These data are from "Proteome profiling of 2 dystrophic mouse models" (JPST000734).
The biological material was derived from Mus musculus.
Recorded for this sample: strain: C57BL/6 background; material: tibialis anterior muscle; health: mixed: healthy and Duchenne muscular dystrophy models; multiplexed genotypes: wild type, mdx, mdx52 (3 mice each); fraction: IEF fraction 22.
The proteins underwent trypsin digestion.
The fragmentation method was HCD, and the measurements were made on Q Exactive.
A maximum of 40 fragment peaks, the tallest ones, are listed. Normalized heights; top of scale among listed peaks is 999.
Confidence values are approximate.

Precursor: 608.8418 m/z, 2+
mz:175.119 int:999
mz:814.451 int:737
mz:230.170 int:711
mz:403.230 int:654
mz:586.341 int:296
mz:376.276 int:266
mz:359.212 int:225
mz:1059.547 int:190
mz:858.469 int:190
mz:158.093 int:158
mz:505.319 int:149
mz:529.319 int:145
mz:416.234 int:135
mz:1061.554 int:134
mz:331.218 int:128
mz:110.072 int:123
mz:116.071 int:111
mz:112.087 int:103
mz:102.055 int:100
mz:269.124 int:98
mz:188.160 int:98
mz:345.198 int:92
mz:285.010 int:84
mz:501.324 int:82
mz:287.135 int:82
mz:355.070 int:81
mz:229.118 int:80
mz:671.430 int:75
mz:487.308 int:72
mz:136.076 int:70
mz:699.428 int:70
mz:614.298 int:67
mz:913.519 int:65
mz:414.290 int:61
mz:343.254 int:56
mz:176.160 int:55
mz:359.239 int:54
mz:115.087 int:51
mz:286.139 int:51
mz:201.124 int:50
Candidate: [+229.1629]-EGLGLDVER - very strong, 99%
Mods: a TMT 6/10/11-plex tag on the N-terminus
Formula: C49[13C]4H90N13[15N]O18
Share of listed intensity explained: 73%
Species: Mus musculus
Observed mass: 1215.669 Da
Residues the ladder does not order: none
Marked peaks: 102.055 is imm(E); 112.087 is imm(R-NH3); 158.093 is y(1)-NH3; 175.119 is y(1); 201.124 is int LD-CO; 229.118 is int LD; 230.170 is intact tag; 286.139 is int GLD; 287.135 is y(2)-NH3; 331.218 is a(1); 359.212 is b(1); 403.230 is y(3); 416.234 is b(2); 501.324 is a(3); 529.319 is b(3); 586.341 is b(4); 671.430 is a(5); 699.428 is b(5); 814.451 is b(6); 858.469 is y(8); 913.519 is b(7)